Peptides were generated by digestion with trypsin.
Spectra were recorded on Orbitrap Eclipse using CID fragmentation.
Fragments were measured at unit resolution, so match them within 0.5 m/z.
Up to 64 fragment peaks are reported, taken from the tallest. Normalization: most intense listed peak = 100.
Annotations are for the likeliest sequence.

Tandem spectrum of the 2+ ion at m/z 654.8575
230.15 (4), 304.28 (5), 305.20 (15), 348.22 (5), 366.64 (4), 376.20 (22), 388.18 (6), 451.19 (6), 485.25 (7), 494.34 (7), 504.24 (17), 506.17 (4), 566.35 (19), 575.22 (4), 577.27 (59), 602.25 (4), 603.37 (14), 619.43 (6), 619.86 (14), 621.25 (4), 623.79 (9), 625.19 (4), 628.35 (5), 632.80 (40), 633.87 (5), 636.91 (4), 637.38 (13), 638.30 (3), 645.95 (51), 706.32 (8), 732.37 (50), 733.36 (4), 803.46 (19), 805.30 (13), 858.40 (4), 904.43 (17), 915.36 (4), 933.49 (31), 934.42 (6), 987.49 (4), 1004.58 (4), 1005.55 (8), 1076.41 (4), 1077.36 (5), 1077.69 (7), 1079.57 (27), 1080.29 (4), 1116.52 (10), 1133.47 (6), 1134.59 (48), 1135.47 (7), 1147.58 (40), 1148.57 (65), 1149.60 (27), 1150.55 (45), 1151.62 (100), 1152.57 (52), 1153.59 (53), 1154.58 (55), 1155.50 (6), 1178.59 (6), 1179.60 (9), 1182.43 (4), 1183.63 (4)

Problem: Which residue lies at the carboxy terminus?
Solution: R, arginine.

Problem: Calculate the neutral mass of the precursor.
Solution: That works out to 1307.700 Da: (m/z − 1.00728) × 2.

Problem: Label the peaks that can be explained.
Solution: 577.27 (y5) | 645.95 (p-18^2+) | 732.37 (b4) | 1134.59 (b8) | 933.49 (y8) | 376.20 (b1) | 803.46 (b5) | 504.24 (b2) | 904.43 (b6) | 603.37 (b3) | 805.30 (y7) | 1116.52 (b8-18) | 1005.55 (b7) | 706.32 (y6) | 1135.47 (b8 M+1) | 934.42 (y8 M+1) | 388.18 (y3-17) | 348.22 (a1) | 733.36 (b4 M+1) | 506.17 (y4) | 987.49 (b7-18) | 915.36 (y8-18)

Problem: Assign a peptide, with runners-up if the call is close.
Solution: [TMTpro]-AQVEATTER [99%]

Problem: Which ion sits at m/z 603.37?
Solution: m/z 603.37, ion b3, the first 3 residues (AQV), charge 1+.